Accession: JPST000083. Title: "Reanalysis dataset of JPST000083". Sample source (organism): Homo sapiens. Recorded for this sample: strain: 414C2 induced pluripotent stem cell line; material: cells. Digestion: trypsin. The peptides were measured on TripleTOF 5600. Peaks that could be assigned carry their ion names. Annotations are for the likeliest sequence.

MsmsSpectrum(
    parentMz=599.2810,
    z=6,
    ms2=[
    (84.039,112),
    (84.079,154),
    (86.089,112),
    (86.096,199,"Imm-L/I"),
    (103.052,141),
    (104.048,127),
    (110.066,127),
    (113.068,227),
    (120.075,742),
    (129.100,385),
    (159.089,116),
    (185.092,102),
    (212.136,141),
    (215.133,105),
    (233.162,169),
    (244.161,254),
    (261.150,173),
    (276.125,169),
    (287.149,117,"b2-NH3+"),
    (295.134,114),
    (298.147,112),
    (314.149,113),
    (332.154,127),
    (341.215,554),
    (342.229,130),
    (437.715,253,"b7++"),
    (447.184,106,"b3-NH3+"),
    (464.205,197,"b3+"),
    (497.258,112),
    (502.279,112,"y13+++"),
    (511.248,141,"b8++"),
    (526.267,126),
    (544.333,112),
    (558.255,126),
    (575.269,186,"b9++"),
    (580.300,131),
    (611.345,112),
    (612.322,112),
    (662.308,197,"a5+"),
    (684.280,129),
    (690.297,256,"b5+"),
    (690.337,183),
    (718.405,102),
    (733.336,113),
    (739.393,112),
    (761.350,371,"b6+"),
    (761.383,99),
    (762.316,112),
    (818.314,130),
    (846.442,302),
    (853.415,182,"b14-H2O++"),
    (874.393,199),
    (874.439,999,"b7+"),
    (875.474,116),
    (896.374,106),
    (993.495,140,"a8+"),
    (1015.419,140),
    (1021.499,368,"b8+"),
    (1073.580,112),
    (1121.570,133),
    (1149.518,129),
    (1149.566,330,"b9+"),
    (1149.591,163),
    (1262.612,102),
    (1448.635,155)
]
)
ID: FRC(+57.02)PEALFQPC(+57.02)FLGM(+15.99)ESC(+57.02)GIHKTTFNSIVK
Confidence: 60%
Neutral mass: 3589.642 Da